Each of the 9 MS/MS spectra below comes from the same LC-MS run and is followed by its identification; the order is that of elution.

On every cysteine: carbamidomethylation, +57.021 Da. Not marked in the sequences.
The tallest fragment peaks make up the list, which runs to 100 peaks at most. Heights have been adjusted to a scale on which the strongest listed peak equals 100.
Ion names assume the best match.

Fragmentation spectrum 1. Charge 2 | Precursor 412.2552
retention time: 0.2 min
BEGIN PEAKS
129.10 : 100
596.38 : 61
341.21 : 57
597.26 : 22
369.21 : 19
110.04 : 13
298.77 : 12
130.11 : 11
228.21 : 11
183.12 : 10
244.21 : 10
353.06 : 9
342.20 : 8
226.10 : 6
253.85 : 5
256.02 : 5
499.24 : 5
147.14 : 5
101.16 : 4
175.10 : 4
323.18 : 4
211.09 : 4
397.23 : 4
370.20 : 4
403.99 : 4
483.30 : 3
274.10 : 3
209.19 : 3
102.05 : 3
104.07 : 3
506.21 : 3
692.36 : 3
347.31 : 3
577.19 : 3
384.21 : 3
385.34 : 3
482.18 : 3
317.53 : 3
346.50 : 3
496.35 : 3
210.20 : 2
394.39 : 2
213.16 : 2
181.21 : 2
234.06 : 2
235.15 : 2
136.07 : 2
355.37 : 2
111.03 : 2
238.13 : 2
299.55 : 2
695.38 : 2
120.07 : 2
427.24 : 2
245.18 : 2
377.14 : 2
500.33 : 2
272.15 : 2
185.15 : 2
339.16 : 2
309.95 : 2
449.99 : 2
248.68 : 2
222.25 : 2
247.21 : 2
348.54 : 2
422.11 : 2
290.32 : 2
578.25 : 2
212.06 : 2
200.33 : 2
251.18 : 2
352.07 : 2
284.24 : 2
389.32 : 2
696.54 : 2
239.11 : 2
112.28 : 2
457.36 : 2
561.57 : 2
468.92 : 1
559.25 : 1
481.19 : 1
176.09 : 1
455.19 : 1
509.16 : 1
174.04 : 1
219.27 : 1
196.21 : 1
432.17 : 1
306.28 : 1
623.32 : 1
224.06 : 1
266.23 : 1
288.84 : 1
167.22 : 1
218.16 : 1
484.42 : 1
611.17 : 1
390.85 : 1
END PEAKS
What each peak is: 147.14 [y1], 244.21 [y2], 341.21 [y3], 499.24 [y5], 596.38 [y6], 298.77 [y6++], 695.38 [y7], 228.21 [b2], 483.30 [b5], 129.10 [y1-H2O], 211.09 [b2-NH3], 101.16 [a1], 484.42 [b5 iso1], 500.33 [y5 iso1], 597.26 [y6 iso1]
ID: KVPSAPPK
Confidence in the match: 99%

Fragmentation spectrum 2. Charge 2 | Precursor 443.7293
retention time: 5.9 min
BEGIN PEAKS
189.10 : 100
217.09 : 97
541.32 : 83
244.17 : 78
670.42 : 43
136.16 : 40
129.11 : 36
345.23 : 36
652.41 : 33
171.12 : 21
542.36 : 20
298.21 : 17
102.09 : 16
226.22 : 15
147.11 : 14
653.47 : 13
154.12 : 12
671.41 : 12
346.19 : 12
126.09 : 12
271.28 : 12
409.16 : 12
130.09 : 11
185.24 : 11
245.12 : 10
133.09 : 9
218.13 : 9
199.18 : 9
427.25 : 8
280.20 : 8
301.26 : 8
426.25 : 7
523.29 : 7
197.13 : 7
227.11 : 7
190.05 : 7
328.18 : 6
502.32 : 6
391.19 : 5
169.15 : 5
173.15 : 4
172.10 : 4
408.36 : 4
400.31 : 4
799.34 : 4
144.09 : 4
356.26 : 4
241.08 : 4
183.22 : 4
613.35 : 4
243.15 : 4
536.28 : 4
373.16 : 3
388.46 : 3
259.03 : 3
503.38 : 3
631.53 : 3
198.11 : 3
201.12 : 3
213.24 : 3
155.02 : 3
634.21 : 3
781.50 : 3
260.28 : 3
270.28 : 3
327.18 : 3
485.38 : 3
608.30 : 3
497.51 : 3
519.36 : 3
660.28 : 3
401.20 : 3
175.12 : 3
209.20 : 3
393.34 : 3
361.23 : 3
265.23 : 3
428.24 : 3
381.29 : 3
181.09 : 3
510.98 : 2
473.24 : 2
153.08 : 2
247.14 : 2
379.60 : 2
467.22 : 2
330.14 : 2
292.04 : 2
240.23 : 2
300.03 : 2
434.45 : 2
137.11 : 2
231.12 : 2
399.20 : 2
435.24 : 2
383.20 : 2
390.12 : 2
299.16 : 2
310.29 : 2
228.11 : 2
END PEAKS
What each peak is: 147.11 [y1], 244.17 [y2], 345.23 [y3], 541.32 [y5], 271.28 [y5++], 670.42 [y6], 799.34 [y7], 217.09 [b2], 129.11 [y1-H2O], 226.22 [y2-H2O], 427.25 [y4-NH3], 523.29 [y5-H2O], 199.18 [b2-H2O], 189.10 [a2], 428.24 [y4-NH3 iso1], 542.36 [y5 iso1], 671.41 [y6 iso1]
ID: SEEPVTPK
Confidence in the match: 99%

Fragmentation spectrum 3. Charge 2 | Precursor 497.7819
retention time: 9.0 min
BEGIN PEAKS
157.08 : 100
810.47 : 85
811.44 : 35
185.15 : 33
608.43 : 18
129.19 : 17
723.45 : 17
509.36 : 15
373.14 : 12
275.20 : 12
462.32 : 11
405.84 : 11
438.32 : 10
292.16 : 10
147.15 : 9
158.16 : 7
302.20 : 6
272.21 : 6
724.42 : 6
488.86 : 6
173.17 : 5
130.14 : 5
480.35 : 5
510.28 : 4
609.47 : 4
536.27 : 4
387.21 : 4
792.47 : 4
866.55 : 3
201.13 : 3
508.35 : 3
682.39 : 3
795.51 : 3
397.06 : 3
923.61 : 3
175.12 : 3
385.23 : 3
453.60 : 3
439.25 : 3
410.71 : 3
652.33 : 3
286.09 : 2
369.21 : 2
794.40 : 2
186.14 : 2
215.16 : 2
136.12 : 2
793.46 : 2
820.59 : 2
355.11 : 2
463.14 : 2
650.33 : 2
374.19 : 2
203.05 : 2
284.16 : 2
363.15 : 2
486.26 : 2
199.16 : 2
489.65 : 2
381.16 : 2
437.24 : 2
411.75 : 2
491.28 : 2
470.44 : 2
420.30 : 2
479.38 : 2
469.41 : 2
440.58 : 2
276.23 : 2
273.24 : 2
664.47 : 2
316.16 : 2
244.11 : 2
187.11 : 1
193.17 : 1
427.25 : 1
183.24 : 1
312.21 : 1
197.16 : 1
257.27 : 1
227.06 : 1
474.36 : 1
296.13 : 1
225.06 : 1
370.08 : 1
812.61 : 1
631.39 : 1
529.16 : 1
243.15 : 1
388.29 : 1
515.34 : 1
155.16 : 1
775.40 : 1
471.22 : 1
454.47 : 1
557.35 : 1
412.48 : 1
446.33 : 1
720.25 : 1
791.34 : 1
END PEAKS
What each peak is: 147.15 [y1], 275.20 [y2], 438.32 [y3], 509.36 [y4], 608.43 [y5], 723.45 [y6], 810.47 [y7], 405.84 [y7++], 923.61 [y8], 462.32 [y8++], 185.15 [b2], 272.21 [b3], 387.21 [b4], 129.19 [y1-H2O], 792.47 [y7-H2O], 369.21 [b4-H2O], 157.08 [a2], 488.86 [prec-H2O++], 136.12 [immonium Y], 388.29 [b4 iso1], 439.25 [y3 iso1], 510.28 [y4 iso1], 609.47 [y5 iso1], 724.42 [y6 iso1], 811.44 [y7 iso1]
ID: ALSDVAYKK
Confidence in the match: 99%

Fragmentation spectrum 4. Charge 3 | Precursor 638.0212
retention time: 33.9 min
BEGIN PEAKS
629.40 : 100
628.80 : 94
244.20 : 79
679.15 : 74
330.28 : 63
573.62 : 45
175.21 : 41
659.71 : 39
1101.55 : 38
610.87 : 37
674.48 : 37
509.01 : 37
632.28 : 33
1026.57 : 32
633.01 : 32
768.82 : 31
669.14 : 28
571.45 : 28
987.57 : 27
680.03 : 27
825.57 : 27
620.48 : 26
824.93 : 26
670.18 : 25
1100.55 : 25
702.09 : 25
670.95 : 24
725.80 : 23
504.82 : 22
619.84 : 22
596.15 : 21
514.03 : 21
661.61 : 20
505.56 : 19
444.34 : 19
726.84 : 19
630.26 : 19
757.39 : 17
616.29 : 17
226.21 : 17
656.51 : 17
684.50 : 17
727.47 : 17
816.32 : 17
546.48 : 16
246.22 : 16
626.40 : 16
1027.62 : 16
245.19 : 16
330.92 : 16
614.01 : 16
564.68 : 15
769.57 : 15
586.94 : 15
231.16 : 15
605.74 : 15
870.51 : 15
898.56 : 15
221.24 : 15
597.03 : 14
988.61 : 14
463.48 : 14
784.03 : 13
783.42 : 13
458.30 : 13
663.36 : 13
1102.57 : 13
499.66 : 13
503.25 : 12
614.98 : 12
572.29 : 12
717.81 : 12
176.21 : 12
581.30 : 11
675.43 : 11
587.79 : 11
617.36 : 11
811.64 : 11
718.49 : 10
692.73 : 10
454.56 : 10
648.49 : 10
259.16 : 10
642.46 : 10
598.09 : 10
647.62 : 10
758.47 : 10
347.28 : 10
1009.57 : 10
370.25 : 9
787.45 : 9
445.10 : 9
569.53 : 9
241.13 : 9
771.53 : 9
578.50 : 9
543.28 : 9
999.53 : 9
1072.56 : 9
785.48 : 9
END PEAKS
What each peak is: 246.22 [y2], 347.28 [y3], 573.62 [y5], 674.48 [y6], 811.64 [y7], 463.48 [y8++], 458.30 [b4], 684.50 [b6], 771.53 [b7], 987.57 [b9], 1101.55 [b10], 619.84 [b11++], 330.28 [y3-NH3], 610.87 [b11-H2O++], 571.45 [b5 or y10++], 632.28 [prec-H2O+++], 675.43 [y6 iso1], 988.61 [b9 iso1], 1102.57 [b10 iso1]
ID: ARTEIISTDNHTLLTVK
Confidence in the match: 98%

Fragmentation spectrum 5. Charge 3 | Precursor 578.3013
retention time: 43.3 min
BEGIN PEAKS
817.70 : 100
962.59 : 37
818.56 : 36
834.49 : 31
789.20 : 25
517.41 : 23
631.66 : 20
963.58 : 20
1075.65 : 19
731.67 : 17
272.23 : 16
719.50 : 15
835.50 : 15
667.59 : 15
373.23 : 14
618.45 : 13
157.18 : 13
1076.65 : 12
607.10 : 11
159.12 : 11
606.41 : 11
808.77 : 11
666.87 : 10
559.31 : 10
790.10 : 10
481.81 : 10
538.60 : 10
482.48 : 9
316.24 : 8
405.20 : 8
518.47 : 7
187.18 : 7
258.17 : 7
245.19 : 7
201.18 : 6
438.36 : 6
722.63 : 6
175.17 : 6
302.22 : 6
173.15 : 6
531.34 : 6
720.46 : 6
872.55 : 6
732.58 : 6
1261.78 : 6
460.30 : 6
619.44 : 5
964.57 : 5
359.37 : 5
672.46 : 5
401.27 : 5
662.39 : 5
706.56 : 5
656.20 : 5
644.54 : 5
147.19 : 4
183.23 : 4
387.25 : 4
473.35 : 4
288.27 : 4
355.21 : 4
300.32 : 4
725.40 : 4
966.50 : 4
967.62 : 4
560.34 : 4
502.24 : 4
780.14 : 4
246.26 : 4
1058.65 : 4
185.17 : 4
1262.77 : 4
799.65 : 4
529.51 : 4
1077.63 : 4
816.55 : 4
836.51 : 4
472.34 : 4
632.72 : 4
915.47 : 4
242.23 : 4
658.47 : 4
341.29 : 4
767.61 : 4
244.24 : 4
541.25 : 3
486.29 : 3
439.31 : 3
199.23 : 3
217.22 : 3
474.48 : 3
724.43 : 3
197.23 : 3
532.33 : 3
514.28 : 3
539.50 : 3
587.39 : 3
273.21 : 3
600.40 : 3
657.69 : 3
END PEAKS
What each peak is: 175.17 [y1], 288.27 [y2], 359.37 [y3], 460.30 [y4], 517.41 [y5], 618.45 [y6], 719.50 [y7], 834.49 [y8], 962.59 [y9], 481.81 [y9++], 1075.65 [y10], 538.60 [y10++], 1261.78 [y11], 631.66 [y11++], 666.87 [y12++], 731.67 [y13++], 789.20 [y14++], 817.70 [y15++], 157.18 [b2], 272.23 [b3], 401.27 [b4], 472.34 [b5], 341.29 [y3-H2O], 244.24 [a3], 373.23 [a4], 159.12 [immonium W], 518.47 [y5 iso1], 619.44 [y6 iso1], 720.46 [y7 iso1], 835.50 [y8 iso1], 963.58 [y9 iso1], 1076.65 [y10 iso1], 1262.77 [y11 iso1]
ID: VGDEAWIKDTTGTALR
Confidence in the match: 99%

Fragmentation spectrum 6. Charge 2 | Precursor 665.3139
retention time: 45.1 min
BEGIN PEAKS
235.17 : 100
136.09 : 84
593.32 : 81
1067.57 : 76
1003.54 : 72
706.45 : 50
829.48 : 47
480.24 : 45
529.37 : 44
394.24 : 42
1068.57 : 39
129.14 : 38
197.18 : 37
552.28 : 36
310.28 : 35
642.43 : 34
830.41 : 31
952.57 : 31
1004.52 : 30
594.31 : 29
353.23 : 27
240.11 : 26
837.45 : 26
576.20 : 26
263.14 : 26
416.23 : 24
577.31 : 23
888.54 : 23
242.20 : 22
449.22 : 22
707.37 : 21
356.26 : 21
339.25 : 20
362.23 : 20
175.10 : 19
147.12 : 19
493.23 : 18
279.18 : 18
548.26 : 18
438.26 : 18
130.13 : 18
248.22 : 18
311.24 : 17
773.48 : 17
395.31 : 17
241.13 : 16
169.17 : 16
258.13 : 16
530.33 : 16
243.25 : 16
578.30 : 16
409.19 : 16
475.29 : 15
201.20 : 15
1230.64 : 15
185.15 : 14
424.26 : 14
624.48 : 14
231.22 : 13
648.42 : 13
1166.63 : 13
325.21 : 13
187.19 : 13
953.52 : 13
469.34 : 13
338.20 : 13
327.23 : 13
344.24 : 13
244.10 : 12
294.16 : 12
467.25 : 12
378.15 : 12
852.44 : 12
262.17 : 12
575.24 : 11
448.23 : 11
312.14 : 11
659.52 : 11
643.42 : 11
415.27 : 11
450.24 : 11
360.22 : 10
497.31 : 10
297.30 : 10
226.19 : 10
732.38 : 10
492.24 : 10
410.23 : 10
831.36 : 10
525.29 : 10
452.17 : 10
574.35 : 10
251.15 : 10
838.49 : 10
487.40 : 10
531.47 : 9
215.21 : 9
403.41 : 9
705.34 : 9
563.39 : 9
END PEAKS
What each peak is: 175.10 [y1], 262.17 [y2], 409.19 [y3], 480.24 [y4], 593.32 [y5], 297.30 [y5++], 706.45 [y6], 837.45 [y7], 952.57 [y8], 1067.57 [y9], 1230.64 [y10], 263.14 [b2], 378.15 [b3], 493.23 [b4], 360.22 [b3-H2O], 475.29 [b4-H2O], 235.17 [a2], 136.09 [immonium Y], 594.31 [y5 iso1], 707.37 [y6 iso1], 838.49 [y7 iso1], 953.52 [y8 iso1]
ID: VYDDMILAM(+15.99)SR
Confidence in the match: 99%

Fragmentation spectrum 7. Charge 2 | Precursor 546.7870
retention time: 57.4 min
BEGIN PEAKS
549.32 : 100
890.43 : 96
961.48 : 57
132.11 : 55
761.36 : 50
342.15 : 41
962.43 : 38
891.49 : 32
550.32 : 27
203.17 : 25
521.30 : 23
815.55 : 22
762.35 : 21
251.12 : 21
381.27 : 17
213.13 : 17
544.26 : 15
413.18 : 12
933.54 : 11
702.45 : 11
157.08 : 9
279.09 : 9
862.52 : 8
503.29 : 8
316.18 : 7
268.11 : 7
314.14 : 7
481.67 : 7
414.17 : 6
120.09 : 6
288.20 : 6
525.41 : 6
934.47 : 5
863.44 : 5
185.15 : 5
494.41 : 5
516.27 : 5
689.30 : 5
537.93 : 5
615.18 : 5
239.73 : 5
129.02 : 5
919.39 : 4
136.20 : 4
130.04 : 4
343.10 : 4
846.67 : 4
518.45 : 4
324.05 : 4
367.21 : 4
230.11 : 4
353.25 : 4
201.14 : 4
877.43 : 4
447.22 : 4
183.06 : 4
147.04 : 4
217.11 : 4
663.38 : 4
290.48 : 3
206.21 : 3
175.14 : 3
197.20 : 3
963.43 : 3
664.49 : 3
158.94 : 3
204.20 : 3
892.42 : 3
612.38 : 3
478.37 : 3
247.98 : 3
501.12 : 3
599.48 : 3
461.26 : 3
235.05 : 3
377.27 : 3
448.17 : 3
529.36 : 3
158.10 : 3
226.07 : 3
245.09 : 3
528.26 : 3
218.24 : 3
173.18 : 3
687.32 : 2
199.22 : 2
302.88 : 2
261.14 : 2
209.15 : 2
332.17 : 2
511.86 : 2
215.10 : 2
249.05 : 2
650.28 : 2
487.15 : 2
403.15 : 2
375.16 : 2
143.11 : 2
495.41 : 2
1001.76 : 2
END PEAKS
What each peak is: 132.11 [y1], 203.17 [y2], 332.17 [y3], 447.22 [y4], 544.26 [y5], 268.11 [b2], 381.27 [b3], 478.37 [b4], 549.32 [b5], 761.36 [b7], 890.43 [b8], 961.48 [b9], 185.15 [y2-H2O], 314.14 [y3-H2O], 251.12 [b2-NH3], 461.26 [b4-NH3], 353.25 [a3], 521.30 [a5], 933.54 [a9], 550.32 [b5 iso1], 762.35 [b7 iso1], 891.49 [b8 iso1], 962.43 [b9 iso1]
ID: (-17.03)-QRLPAPDEAI
Confidence in the match: 99%

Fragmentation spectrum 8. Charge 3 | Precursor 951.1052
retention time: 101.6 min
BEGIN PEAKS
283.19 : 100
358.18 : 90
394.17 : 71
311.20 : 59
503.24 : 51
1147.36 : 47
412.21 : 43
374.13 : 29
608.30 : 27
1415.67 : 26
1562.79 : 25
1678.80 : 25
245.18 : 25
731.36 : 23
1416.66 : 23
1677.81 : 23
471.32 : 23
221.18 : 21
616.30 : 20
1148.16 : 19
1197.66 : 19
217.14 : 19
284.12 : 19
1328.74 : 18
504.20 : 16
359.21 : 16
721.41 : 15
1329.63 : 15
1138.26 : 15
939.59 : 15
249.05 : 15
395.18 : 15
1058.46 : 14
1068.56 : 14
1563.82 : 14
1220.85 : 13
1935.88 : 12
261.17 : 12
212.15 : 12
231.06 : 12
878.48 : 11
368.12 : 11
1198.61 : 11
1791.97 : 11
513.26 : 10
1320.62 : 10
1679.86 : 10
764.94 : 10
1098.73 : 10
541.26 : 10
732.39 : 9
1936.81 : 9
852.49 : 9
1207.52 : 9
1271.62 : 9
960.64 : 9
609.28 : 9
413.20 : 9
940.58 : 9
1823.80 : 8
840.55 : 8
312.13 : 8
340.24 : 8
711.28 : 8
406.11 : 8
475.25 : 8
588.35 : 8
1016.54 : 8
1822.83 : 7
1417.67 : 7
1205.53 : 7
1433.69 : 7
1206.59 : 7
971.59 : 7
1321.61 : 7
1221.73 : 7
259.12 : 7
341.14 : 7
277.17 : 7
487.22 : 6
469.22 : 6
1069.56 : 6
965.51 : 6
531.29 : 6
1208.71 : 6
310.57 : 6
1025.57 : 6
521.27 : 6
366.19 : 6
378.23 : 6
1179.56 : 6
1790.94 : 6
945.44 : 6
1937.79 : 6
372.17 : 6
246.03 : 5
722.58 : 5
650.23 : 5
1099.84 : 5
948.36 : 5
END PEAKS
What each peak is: 261.17 [y2], 358.18 [y3], 471.32 [y4], 608.30 [y5], 721.41 [y6], 852.49 [y7], 939.59 [y8], 1068.56 [y9], 1197.66 [y10], 1328.74 [y11], 1415.67 [y12], 1562.79 [y13], 1677.81 [y14], 1790.94 [y15], 960.64 [y16++], 1098.73 [y18++], 1147.36 [y19++], 1220.85 [y20++], 311.20 [b2], 412.21 [b3], 340.24 [y3-H2O], 1179.56 [y10-H2O], 1138.26 [y19-H2O++], 394.17 [b3-H2O], 541.26 [b4-H2O], 283.19 [a2], 945.44 [prec-H2O+++], 359.21 [y3 iso1], 395.18 [b3-H2O iso1], 413.20 [b3 iso1], 609.28 [y5 iso1], 722.58 [y6 iso1], 940.58 [y8 iso1], 1069.56 [y9 iso1], 1198.61 [y10 iso1], 1329.63 [y11 iso1], 1416.66 [y12 iso1], 1563.82 [y13 iso1], 1678.80 [y14 iso1]
ID: YFTFPFEEIDFSMEESMIHLPNK
Confidence in the match: 99%

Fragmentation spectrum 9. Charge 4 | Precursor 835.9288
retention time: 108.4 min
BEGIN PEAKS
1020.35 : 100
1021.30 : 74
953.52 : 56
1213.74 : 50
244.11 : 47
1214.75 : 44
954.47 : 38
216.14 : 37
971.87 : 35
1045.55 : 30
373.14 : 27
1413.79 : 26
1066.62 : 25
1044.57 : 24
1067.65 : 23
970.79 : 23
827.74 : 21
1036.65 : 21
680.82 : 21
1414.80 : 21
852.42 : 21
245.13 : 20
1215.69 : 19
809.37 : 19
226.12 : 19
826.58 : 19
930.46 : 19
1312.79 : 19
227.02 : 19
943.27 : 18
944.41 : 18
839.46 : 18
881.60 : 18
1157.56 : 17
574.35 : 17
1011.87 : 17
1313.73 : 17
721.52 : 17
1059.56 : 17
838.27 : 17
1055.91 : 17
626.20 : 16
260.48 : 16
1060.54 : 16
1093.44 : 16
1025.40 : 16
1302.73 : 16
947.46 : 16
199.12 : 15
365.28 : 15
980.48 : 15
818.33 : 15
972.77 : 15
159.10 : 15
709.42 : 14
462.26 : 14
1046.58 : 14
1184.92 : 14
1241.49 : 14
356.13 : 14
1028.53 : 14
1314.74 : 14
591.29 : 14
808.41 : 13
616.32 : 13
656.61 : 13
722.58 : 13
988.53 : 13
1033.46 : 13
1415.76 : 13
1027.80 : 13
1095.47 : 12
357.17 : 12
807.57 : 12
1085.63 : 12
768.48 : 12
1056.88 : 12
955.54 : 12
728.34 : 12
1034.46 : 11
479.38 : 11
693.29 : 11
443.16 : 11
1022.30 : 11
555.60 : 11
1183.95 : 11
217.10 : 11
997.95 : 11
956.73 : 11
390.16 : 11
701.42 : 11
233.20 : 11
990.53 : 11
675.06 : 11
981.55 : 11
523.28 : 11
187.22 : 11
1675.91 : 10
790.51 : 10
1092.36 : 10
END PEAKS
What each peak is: 574.35 [y5], 721.52 [y6], 852.42 [y7], 953.52 [y8], 1066.62 [y9], 1213.74 [y10], 1312.79 [y11], 1413.79 [y12], 838.27 [y14++], 943.27 [y16++], 971.87 [y17++], 1020.35 [y18++], 244.11 [b2], 373.14 [b3], 616.32 [b10++], 226.12 [b2-H2O], 356.13 [b3-NH3], 768.48 [b14-H2O++], 216.14 [a2], 954.47 [y8 iso1], 1214.75 [y10 iso1], 1313.73 [y11 iso1], 1414.80 [y12 iso1]
ID: NEEIDEMIKEAPGPINFTVFLTMFGEKLK
Confidence in the match: 99%

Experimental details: The sample originates from Homo sapiens. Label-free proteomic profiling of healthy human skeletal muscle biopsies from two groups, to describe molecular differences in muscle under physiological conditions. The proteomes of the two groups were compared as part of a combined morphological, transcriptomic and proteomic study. Recorded for this sample: material: skeletal muscle biopsy; clinical group: healthy (no neuromuscular disorder); extract: whole tissue protein lysate, tryptic digest. Digestion protease: trypsin. Spectra from Orbitrap Fusion Lumos, fragmentation method HCD. Low-resolution MS/MS; allow 0.5 m/z on fragment masses.